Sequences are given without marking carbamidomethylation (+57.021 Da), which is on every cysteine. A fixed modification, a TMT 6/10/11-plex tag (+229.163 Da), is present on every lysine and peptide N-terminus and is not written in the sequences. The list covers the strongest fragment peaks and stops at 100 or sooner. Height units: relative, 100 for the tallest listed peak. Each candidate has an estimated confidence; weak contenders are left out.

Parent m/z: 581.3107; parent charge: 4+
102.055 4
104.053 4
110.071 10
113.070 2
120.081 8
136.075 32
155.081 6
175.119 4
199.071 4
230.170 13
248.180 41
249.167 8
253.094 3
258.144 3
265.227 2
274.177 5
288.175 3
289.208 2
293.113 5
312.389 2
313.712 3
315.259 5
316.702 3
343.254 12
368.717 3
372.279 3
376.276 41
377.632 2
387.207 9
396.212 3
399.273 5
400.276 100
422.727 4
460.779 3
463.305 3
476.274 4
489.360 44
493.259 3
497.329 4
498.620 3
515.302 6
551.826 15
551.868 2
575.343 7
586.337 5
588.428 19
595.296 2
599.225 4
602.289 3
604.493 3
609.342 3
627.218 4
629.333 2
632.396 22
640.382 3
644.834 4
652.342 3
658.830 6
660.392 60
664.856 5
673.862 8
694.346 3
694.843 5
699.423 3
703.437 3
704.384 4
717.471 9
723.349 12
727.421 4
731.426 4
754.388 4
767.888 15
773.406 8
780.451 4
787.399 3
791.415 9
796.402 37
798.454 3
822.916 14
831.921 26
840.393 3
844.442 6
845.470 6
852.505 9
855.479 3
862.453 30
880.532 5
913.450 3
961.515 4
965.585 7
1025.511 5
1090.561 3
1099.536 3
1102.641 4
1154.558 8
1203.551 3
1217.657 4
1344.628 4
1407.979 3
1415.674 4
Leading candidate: LGPYAGGMEDHLSFLEK
Match probability: 0.90
Not ruled out: LGPYAGGMEDHLSFELK, probability 0.10
The peaks leave doubt about the order of one residue pair.
PTMs: only the fixed ones
Precursor error: +0.2 ppm
Bond coverage: 13 of 16
Source protein: Apolipoprotein A-IV (APOA4, M3W955)
Organism: Felis catus
Observed mass: 2321.214 Da
What each peak is, assuming the first: immonium E (102.055), immonium M (104.053), immonium H (110.071), immonium F (120.081), immonium Y (136.075), internal GP (155.081), cleaved tag (230.170), internal DH (253.094), a1 (315.259), b1 (343.254), a2 (372.279), y1 (376.276), b2 (400.276), y10+++ (493.259), b3 (497.329), y7++ (551.826), y8++ (609.342), a4 (632.396), b4 (660.392), y9-H2O++ (664.856), y9++ (673.862), a5 (703.437), b5 (731.426), y11++ (767.888), y12-H2O++ (787.399), y12++ (796.402), y13-H2O++ (822.916), y13++ (831.921), b7 (845.470), y5 (852.505), y14++ (913.450), y6 (965.585), y7 (1102.641)

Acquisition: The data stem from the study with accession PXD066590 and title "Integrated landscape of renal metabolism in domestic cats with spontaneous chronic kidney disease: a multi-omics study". The sample is from Felis catus. Conditions of this sample: material: kidney medulla. The protein sample was treated with trypsin for digestion. Run on Orbitrap Fusion Lumos.